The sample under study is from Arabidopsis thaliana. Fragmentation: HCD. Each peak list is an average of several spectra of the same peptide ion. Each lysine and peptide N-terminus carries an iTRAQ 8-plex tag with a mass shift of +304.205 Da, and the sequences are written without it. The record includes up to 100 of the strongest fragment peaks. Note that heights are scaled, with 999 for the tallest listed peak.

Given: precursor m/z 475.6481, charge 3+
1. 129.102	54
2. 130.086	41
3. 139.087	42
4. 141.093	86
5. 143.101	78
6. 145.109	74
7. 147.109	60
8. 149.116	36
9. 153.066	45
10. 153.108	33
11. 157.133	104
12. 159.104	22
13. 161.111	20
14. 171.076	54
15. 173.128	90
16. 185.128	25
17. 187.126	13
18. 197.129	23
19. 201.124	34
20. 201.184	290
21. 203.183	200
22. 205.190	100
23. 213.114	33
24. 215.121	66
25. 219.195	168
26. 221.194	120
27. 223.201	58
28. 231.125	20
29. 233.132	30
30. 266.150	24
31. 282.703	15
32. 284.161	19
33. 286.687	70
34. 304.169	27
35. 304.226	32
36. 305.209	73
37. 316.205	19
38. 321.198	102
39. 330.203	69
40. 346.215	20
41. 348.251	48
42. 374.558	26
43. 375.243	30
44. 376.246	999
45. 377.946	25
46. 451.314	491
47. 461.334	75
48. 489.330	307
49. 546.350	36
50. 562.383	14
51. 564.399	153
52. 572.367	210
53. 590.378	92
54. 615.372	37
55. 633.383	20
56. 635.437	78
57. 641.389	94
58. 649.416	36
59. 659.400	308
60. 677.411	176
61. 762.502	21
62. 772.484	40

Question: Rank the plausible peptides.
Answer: ALTSLALK
Confidence: 99%

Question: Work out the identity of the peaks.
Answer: 157.13 -> LA-CO internal; 173.13 -> SL-CO internal; 185.13 -> LA internal; 201.12 -> SL internal; 282.70 -> y2^2+; 305.21 -> whole tag; 348.25 -> a1; 376.25 -> b1; 451.31 -> y1; 461.33 -> a2; 489.33 -> b2; 562.38 -> a3; 564.40 -> y2; 572.37 -> b3-H2O; 590.38 -> b3; 635.44 -> y3; 649.42 -> a4; 659.40 -> b4-H2O; 677.41 -> b4; 772.48 -> b5-H2O

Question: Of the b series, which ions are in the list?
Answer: b1, b2, b3 and b4.

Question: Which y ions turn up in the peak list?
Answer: y1, y2 and y3.

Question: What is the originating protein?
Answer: Large ribosomal subunit protein bL12cz (RPL12A, P36210), residues 145 to 152; it is shared, with other genes numbering 1.

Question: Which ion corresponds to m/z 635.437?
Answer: The annotation at m/z 635.437 is y3, which stands for the last 3 residues (ALK), charge 1+.